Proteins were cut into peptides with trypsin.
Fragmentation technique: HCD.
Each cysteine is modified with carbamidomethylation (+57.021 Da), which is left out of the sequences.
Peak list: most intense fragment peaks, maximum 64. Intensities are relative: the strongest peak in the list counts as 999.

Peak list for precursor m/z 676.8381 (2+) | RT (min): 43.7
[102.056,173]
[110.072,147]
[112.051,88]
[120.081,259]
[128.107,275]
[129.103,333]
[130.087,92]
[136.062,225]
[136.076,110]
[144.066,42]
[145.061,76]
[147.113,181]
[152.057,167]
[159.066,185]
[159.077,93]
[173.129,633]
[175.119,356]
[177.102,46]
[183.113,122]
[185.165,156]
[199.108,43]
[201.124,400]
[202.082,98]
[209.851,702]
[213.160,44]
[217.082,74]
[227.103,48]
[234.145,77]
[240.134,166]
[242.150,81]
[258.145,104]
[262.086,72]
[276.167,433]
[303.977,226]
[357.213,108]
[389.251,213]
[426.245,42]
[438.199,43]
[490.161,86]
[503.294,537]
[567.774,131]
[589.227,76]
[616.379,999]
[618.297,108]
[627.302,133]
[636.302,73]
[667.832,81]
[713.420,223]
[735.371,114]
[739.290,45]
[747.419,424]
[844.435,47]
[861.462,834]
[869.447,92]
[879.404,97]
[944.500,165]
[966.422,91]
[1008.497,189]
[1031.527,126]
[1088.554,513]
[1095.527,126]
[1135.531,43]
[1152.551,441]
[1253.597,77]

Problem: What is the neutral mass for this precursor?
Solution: Neutral mass: 1351.662 Da; formula: (m/z − 1.00728) × 2.

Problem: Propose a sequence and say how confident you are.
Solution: VTGSM(ox)NMLNLTR, probability 99%

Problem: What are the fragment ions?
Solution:
145.061 → int GS
159.077 → int TG
173.129 → a2
175.119 → y1
183.113 → b2-H2O
201.124 → b2
240.134 → b3-H2O
258.145 → b3
262.086 → int M(ox)N
276.167 → y2
389.251 → y3
503.294 → y4
567.774 → y10-H2O^2+
589.227 → b6-NH3
616.379 → y5
618.297 → y11-H2O^2+
627.302 → y11^2+
667.832 → precursor-H2O^2+
747.419 → y6
844.435 → y7-NH3
861.462 → y7
944.500 → y8-CH4SO
1008.497 → y8
1031.527 → y9-CH4SO
1088.554 → y10-CH4SO
1095.527 → y9
1135.531 → y10-NH3
1152.551 → y10
1253.597 → y11

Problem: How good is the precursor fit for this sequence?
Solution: Referenced to the computed m/z of 676.8367, the error is +2.1 ppm.

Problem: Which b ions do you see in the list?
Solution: b2 and b3.